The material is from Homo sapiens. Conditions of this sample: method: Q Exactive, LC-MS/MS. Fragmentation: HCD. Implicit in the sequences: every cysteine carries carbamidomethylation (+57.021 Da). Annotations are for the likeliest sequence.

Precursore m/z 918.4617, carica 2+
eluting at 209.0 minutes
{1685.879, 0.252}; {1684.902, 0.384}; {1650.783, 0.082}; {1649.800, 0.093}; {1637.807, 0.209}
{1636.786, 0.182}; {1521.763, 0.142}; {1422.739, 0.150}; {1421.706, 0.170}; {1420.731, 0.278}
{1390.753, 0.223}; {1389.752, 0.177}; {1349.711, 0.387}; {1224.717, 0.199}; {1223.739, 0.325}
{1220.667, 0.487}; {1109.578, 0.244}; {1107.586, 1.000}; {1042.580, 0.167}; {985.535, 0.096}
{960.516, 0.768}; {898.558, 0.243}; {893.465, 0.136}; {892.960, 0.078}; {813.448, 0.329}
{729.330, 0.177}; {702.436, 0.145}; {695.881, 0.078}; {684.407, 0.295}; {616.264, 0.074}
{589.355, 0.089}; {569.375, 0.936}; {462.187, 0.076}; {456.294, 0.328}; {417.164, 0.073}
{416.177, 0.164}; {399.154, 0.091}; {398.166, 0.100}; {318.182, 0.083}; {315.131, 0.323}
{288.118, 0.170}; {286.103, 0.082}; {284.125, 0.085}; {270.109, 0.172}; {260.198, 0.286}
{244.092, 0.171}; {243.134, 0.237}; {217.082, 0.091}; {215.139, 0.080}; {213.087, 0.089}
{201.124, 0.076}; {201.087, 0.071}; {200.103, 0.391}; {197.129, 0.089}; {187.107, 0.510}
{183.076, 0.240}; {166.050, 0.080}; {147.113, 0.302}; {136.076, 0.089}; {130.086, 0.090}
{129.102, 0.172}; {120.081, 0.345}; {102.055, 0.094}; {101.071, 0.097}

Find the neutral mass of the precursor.
1834.909 Da; that is (m/z − 1.00728) times 2.

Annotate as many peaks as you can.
[(187.107, "y2"), (456.294, "y4"), (569.375, "y5"), (684.407, "y6"), (813.448, "y7"), (960.516, "y8"), (1107.586, "y9"), (1220.667, "y10"), (1349.711, "y11"), (200.103, "b2"), (315.131, "b3"), (416.177, "b4"), (616.264, "b6"), (1649.800, "b14"), (183.076, "b2-NH3"), (398.166, "b4-H2O"), (399.154, "b4-NH3"), (201.087, "int AE"), (215.139, "int EL-CO"), (217.082, "int DT"), (243.134, "int EL"), (244.092, "int QD"), (270.109, "int DTA-H2O"), (288.118, "int DTA"), (417.164, "int DTAE"), (101.071, "Imm-Q"), (102.055, "Imm-E"), (120.081, "Imm-F")]

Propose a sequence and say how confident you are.
AQDTAELFFEDIRLPA, confident, 99%

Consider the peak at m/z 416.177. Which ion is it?
The ion b4 gives the peak at m/z 416.177; it corresponds to the first 4 residues (AQDT), charge 1+.